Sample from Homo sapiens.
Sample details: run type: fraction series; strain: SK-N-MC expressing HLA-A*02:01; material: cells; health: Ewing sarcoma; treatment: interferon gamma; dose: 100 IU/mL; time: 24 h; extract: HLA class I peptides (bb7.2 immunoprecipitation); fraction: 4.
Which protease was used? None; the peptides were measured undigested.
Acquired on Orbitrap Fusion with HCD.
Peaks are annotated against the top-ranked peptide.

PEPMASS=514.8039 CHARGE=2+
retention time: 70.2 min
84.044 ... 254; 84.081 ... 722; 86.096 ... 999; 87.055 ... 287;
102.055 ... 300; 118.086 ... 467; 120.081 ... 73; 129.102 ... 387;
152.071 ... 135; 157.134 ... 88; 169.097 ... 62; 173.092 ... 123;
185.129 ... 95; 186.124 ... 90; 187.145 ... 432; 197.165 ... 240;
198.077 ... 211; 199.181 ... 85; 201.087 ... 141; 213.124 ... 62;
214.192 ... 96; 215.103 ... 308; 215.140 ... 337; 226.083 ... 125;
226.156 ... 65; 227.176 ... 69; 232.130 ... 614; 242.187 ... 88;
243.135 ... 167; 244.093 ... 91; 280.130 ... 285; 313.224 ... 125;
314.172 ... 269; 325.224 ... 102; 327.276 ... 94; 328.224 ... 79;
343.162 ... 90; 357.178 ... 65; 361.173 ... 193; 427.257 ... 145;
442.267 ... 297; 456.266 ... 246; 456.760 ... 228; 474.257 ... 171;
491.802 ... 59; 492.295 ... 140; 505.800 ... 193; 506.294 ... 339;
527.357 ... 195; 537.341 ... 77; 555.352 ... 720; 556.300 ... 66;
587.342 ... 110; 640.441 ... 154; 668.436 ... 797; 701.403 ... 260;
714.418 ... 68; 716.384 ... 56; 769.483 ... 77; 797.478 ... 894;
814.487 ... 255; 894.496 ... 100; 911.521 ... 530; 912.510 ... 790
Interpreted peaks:
  84.044 Imm-E-H2O
  84.081 Imm-K-NH3
  86.096 Imm-L/I
  87.055 Imm-N
  102.055 Imm-E
  118.086 y1
  157.134 IA-CO internal
  173.092 AE-CO internal
  185.129 IA internal
  199.181 LL-CO internal
  201.087 AE internal
  213.124 b4-NH3(2+)
  214.192 a2
  215.103 y2-NH3
  215.140 EL-CO internal
  226.083 EN-H2O internal
  227.176 LL internal
  232.130 y2
  242.187 b2
  243.135 EL internal
  244.093 EN internal
  313.224 b3
  314.172 IAE internal
  343.162 y3-H2O
  357.178 LEN internal
  361.173 y3
  427.257 IAEL internal
  442.267 b4
  456.266 b8(2+)
  474.257 y4
  505.800 p-H2O(2+)
  506.294 p-NH3(2+)
  527.357 a5
  537.341 b5-H2O
  555.352 b5
  587.342 y5
  640.441 a6
  668.436 b6
  716.384 y6
  769.483 a7
  797.478 b7
  894.496 b8-NH3
  911.521 b8
Candidate peptides:
1. KIAELLENV (99%)
Modifications: none
Chemical formula: C46H81N11O15
Matched intensity: 73%
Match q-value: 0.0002
Protein: Ubiquitin carboxyl-terminal hydrolase 10 (USP10, Q14694)
Residues: 395-403